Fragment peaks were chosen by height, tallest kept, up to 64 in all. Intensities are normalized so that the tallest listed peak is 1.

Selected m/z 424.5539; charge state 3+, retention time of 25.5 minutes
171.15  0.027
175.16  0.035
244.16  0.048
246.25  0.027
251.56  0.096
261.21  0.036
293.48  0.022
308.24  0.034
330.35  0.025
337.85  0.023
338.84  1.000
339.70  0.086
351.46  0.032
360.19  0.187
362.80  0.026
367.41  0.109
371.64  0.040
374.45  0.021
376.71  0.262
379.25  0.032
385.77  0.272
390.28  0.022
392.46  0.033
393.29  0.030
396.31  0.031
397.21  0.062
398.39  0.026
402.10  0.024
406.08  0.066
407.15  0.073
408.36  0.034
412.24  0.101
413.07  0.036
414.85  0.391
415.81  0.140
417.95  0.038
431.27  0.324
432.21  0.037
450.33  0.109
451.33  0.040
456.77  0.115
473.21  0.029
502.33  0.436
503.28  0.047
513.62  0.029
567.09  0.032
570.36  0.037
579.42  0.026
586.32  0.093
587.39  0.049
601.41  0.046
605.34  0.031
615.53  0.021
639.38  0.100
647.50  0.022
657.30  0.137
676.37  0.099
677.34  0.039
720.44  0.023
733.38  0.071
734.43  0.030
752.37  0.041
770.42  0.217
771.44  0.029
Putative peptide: [Carbamidomethyl]-HVFESLAANAR (40%) or H[Carbamidomethyl]VFESLAANAR (25%) or something unlisted (35%)
The doubt is over which residue is modified.
Measured neutral mass: 1270.640 Da
Marked peaks for the leading candidate:
| m/z | ion |
|---|---|
| 175.16 | y(1) |
| 246.25 | y(2) |
| 251.56 | y(5)^2 |
| 308.24 | y(6)^2 |
| 360.19 | y(3) |
| 376.71 | b(6)-H2O^2 |
| 385.77 | b(6)^2 |
| 412.24 | b(7)-H2O^2 |
| 431.27 | y(4) |
| 432.21 | y(4) M+1 |
| 456.77 | b(8)^2 |
| 502.33 | y(5) |
| 503.28 | y(5) M+1 |
| 570.36 | b(4) |
| 639.38 | b(5)-H2O |
| 657.30 | b(5) |
| 770.42 | b(6) |
| 771.44 | b(6) M+1 |

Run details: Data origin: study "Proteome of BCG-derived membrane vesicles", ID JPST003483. organism=Mycobacterium tuberculosis variant bovis BCG. The proteomes of membrane vesicles (extracellular vesicles) from Mycobacterium bovis BCG were compared between two culture conditions: static culture in Sauton's medium, used for vaccine production, and planktonic culture in Mueller-Hinton II broth. Two samples came from each condition. The sample: strain: BCG; material: membrane vesicles; extract: SDS-PAGE in-gel tryptic digest. The protease here was trypsin. The instrument was LTQ Orbitrap Velos Pro. The fragment scans are low resolution (about ±0.5 m/z).